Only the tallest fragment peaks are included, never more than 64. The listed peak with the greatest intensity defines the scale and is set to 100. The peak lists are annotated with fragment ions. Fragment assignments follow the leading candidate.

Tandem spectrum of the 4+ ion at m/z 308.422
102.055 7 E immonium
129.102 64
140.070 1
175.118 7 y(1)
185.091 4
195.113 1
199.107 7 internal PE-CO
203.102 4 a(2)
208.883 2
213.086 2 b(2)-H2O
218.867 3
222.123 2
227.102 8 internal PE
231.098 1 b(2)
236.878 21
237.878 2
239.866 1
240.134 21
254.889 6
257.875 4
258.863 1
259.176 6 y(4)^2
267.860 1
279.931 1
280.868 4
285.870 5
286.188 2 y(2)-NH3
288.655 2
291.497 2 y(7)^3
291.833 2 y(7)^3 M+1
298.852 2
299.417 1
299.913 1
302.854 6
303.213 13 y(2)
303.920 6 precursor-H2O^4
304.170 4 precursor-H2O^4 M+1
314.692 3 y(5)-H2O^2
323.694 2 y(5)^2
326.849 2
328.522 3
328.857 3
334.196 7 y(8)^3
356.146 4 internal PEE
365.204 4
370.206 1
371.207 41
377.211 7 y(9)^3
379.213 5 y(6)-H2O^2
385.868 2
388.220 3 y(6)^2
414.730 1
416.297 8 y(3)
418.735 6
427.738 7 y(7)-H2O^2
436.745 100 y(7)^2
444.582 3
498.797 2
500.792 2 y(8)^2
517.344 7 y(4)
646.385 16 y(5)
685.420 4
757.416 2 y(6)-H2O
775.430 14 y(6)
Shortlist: {"TEKPEETLKR": 0.99}
PTMs: none
Matched intensity: 53%
Source protein: A-kinase anchor protein 12 (AKAP12, Q02952)
Measured neutral mass: 1229.659 Da

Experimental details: Sample source (organism): Homo sapiens. The fragments were produced by HCD.